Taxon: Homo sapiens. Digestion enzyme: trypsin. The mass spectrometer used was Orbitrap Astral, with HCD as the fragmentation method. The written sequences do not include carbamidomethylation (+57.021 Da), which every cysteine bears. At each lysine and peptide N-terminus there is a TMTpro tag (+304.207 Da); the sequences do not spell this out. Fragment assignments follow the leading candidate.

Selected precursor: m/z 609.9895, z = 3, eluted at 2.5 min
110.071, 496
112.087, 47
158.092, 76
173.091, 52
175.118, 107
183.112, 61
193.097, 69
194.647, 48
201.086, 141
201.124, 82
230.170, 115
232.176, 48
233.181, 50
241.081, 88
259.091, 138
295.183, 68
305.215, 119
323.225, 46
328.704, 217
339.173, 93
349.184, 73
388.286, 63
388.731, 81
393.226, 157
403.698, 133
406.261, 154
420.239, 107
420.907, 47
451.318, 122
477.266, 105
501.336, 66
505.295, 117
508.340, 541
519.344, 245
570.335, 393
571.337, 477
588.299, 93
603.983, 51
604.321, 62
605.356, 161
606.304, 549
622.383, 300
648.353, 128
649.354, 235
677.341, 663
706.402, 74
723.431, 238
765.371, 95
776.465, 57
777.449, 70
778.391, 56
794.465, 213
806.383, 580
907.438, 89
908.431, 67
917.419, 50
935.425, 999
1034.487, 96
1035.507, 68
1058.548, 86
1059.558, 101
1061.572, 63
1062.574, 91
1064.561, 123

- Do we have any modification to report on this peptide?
  Negative.

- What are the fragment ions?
  internal-AT = 173.091; internal-EA = 201.086; internal-EE-18 = 241.081; internal-EE = 259.091; tag ion = 305.215; y5-18^2+ = 388.731; b1 = 420.239; y1 = 451.318; b2 = 477.266; y2 = 508.340; b3-18 = 588.299; p-18^3+ = 603.983; p-18^3+ M+1 = 604.321; y3-17 = 605.356; b3 = 606.304; y3 = 622.383; b4 = 677.341; y4-17 = 706.402; y4 = 723.431; y5-18 = 776.465; y5-17 = 777.449; a5 = 778.391; y5 = 794.465; b5 = 806.383; b6-18 = 917.419; b6 = 935.425; b7 = 1034.487

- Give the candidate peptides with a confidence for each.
  DGEAEEVATNGK (0.99)